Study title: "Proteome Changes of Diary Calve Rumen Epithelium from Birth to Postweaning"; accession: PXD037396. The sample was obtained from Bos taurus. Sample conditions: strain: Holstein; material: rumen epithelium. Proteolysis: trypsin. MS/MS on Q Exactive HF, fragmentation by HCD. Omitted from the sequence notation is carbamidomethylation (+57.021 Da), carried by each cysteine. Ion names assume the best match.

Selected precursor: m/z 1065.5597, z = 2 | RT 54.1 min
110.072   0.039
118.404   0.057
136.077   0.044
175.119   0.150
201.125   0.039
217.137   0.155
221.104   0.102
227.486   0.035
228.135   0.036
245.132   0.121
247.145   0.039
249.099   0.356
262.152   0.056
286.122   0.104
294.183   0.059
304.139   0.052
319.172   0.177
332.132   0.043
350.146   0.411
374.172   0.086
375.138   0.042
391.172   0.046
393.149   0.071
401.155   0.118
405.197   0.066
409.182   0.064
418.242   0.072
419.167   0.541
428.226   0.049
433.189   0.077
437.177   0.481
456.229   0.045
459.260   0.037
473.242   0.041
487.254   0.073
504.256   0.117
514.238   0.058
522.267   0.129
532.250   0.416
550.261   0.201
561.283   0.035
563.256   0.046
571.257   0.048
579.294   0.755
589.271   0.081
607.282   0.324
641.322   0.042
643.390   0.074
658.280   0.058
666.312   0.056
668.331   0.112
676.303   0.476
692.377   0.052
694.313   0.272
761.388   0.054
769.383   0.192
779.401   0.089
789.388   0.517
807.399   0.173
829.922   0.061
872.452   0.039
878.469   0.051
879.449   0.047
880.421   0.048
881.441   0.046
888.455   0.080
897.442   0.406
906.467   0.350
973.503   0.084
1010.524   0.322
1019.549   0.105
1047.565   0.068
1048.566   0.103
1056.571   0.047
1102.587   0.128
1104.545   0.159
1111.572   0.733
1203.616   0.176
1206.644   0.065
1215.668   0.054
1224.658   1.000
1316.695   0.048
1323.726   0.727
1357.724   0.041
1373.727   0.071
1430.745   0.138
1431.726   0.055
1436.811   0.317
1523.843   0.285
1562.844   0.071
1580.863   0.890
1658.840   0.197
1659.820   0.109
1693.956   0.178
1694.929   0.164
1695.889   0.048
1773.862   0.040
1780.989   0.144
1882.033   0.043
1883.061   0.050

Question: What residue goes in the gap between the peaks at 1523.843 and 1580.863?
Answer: That is a gap of 57.020, so it matches glycine (G) (residue mass 57.021).

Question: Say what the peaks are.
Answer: {"y1 +R": 175.119, "y2 +S": 262.152, "y3 +G": 319.172, "y4 +V": 418.242, "y6 +SY": 668.331, "y7 +T": 769.383, "y8 +Q": 897.442, "y9 +I": 1010.524, "y10 +T": 1111.572, "y11 +L": 1224.658, "y12 +V": 1323.726, "y13 +L": 1436.811, "y14 +S": 1523.843, "y15 +G": 1580.863, "y16 +L": 1693.956, "y17 +S": 1780.989, "y18 +T": 1882.033, "b2 +[Gln->pyro-Glu]-QH": 249.099, "b3 +T": 350.146, "b4 +S": 437.177, "b5 +L": 550.261, "b6 +G": 607.282, "b7 +S": 694.313, "b8 +L": 807.399, "b9 +V": 906.467, "b10 +L": 1019.549, "y8-NH3": 880.421, "y11-H2O": 1206.644, "y15-H2O": 1562.844, "b3-H2O": 332.132, "b4-H2O": 419.167, "b5-H2O": 532.250, "b6-H2O": 589.271, "b7-H2O": 676.303, "b8-H2O": 789.388, "b9-H2O": 888.455, "b11-H2O": 1102.587, "b12-H2O": 1215.668, "a2": 221.104, "a4": 409.182, "a5": 522.267, "a8": 779.401, "a9": 878.469, "int SL": 201.125, "imm. H": 110.072, "imm. Y": 136.077}

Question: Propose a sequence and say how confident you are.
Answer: [Gln->pyro-Glu]-QHTSLGSLVLTIQTSYVGSR
Chance of being right: 0.99
Probable co-eluting peptide: MLLDPMGGIVMTNDGNAILR (2+), giving b2 245.132, b4 473.242, y6 643.390, y8 872.452, y9 973.503, y10 1104.545, y11 1203.616, y12 1316.695, y13 1373.727, y14 1430.745, y16 1658.840, y17 1773.862